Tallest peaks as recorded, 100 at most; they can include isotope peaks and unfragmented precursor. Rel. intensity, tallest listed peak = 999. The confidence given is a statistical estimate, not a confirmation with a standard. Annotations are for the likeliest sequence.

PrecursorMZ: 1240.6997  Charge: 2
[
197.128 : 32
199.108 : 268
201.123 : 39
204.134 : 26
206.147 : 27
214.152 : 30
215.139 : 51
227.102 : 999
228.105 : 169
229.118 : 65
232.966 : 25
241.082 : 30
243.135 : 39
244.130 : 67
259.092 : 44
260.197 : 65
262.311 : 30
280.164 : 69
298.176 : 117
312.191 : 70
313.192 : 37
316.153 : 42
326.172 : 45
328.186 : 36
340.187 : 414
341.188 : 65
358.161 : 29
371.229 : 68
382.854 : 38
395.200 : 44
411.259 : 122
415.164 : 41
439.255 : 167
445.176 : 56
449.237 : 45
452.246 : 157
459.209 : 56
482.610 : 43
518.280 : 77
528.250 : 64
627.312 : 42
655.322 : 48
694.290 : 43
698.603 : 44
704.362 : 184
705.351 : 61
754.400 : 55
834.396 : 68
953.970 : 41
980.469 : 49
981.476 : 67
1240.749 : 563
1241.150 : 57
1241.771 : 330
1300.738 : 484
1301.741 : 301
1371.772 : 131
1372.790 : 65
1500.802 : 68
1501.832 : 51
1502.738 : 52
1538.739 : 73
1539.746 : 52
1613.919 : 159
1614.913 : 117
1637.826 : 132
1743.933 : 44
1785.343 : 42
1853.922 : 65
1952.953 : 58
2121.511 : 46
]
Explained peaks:
395.200,y(3) +GYR
1300.738,y(12)
1371.772,y(13) +A
1500.802,y(14) +E
1613.919,y(15) +L
229.118,b(2) +EV
328.186,b(3) +V
754.400,b(7)
201.123,a(2)
1301.741,y(12) isotope
1614.913,y(15) isotope
Leading candidate: EVVEPVTILEAPPMVIVGIVGYR
P(correct): 90%
Not ruled out: none
Chemical formula: C115H190N26O32S
Precursor error: +3.6 ppm
Matched intensity: 20%
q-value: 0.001
Neutral mass: 2479.385 Da
Residues whose order the peaks leave open: E1-V2, E4-T7, P12-V20, G21-R23

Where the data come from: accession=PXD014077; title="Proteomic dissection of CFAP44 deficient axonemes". In terms of species, the sample is from Leishmania mexicana MHOM/GT/2001/U1103. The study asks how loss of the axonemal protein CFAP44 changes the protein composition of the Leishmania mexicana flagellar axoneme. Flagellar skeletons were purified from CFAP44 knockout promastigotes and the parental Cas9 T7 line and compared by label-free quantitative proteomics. Promastigotes extracted with 1% octylglucoside, then 1M NaCl; flagellar skeletons purified by sucrose gradient centrifugation; FASP tryptic digestion; LC-MS/MS on Q Exactive; label-free quantitation (SINQ). The digesting enzyme was trypsin. The fragmentation method was HCD, and the measurements were made on Q Exactive.